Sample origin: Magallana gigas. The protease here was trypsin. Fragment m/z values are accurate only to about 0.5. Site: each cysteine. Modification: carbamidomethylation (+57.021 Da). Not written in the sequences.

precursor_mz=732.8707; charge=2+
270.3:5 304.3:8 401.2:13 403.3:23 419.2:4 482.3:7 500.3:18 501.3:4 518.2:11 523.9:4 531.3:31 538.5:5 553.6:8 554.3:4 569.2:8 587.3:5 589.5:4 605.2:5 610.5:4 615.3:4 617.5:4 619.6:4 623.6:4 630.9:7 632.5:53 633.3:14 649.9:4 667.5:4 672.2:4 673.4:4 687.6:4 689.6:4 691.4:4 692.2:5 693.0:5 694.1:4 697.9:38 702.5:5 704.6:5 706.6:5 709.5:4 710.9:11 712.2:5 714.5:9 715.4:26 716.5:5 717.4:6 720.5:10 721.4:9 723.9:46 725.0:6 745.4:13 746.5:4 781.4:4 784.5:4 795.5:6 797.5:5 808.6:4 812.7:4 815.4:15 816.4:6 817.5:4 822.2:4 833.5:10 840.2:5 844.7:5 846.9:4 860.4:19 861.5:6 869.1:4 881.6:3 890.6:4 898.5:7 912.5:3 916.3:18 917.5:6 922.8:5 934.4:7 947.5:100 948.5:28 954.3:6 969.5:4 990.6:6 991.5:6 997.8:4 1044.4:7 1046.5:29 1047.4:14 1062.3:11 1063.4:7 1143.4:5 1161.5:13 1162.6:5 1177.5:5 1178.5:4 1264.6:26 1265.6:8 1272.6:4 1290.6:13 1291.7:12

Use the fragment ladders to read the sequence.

In neutral form, the 2+ precursor at m/z 732.8707 has a mass of 1463.727 Da.

y series read C-terminus first; origin at water plus a proton (19.018):
y2 304.3: +285.3 = a gap, perhaps E + R, or V + W
y3 403.3: +99.0 = V
y4 531.3: +128.0 = K/Q
y5 632.5: +101.2 = T
y6 745.4: +112.9 = L/I
y7 860.4: +115.0 = D
y8 947.5: +87.1 = S
y9 1046.5: +99.0 = V
y10 1177.5: +131.0 = M
y11 1264.6: +87.1 = S
Last y -> MH+ (whole peptide): 200.1 = a gap, perhaps A + E, or L/I + S, or T + V

Take a proton (1.007) as the start and read the b series from the N-terminus:
b 419.2: +418.2 = an open gap
b 518.2: +99.0 = V
b 605.2: +87.0 = S
b 833.5: +228.3 = a gap, perhaps D + L/I, or E + V, or M + P, or N + N
b 934.4: +100.9 = T
b 1161.5: +227.1 = a gap, perhaps A + R, or K/Q + V, or L/I + N
b 1290.6: +129.1 = E
MH+ - H2O - last b ion: 156.1 = R

Reading, N- to C-terminus: (200.1 Da)SMVSDLT(K/Q)VER (unresolved stretches are given as masses). L is written for L/I.

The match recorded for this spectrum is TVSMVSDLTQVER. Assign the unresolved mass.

200.1: TV, 200.116 by calculation
Peptide mass: 1463.729 Da (calculated).

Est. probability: 0.99
Explained peaks: y8 at 947.5, y5 at 632.5, precursor-18^2 at 723.9, y4 at 531.3, y9 at 1046.5, y8 iso1 at 948.5, y11 at 1264.6, y3 at 403.3, y7 at 860.4, b9-18 at 916.3, b5-18 at 500.3, b8-18 at 815.4, y9 iso1 at 1047.4, b11 at 1161.5, b12 at 1290.6, y6 at 745.4, b4-18 at 401.2, b12 iso1 at 1291.7, b5 at 518.2, b8 at 833.5, y11 iso1 at 1265.6, y2 at 304.3, b9 at 934.4, b10-18 at 1044.4, y7 iso1 at 861.5, b8-18 iso1 at 816.4, b6 at 605.2, y10 at 1177.5, b11 iso1 at 1162.6, b6-18 at 587.3, y6 iso1 at 746.5, y5-17 at 615.3, b4 at 419.2, y10 iso1 at 1178.5, b5-18 iso1 at 501.3, b12-18 at 1272.6